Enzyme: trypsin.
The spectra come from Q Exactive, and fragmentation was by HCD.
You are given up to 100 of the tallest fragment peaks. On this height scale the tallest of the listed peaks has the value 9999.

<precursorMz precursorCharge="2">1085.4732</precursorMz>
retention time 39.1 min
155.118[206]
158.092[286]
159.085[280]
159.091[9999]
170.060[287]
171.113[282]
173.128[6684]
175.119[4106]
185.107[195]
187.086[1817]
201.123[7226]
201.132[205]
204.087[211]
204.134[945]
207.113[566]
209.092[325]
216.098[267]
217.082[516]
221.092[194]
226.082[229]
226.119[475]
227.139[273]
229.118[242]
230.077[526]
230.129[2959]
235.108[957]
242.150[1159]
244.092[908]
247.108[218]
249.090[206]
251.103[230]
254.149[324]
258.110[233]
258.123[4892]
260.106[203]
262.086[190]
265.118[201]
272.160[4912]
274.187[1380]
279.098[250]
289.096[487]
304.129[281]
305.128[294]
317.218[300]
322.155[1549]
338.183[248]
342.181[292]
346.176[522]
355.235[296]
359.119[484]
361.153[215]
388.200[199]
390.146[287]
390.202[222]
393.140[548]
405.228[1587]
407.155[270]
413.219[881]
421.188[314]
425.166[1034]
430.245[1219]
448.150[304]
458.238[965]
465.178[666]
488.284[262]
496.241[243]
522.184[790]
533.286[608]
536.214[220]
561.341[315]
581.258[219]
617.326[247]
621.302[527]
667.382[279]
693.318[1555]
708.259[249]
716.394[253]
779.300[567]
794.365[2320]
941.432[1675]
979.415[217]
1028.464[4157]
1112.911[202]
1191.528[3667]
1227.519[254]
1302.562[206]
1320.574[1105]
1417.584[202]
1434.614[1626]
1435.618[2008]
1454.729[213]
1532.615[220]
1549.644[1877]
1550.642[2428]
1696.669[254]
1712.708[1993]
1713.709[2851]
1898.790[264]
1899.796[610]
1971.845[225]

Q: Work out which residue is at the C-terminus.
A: Arginine [R].

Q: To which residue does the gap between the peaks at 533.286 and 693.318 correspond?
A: The difference is 160.032, which corresponds to cysteine (C) with carbamidomethylation, residue mass 160.031.

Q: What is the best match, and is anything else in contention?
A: TVAWYDNEYSFTC(cam)QMVR 99%

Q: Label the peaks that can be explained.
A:
158.092,y1-NH3+
159.091,imm W
171.113,VA internal
173.128,a2+
175.119,y1+
201.123,b2+
207.113,SF-CO internal
216.098,NE-CO internal
226.082,NE-H2O internal
230.077,DN internal
230.129,AW-CO internal
235.108,SF internal
244.092,NE internal
251.103,YS internal
254.149,b3-H2O+
258.123,AW internal
260.106,QM internal
262.086,TC(cam) internal
272.160,b3+
274.187,y2+
279.098,YD internal
289.096,C(cam)Q internal
359.119,DNE internal
388.200,y3-NH3+
390.146,TC(cam)Q internal
393.140,YDN internal
405.228,y3+
407.155,NEY internal
421.188,AWY internal
430.245,a4+
458.238,b4+
465.178,WYD internal
522.184,YDNE internal
533.286,y4+
536.214,AWYD internal
621.302,b5+
693.318,y5+
794.365,y6+
941.432,y7+
979.415,b8+
1028.464,y8+
1191.528,y9+
1302.562,y10-H2O+
1320.574,y10+
1417.584,y11-NH3+
1434.614,y11+
1435.618,y11+ isotope
1532.615,y12-NH3+
1549.644,y12+
1550.642,y12+ isotope
1712.708,y13+
1713.709,y13+ isotope
1898.790,y14+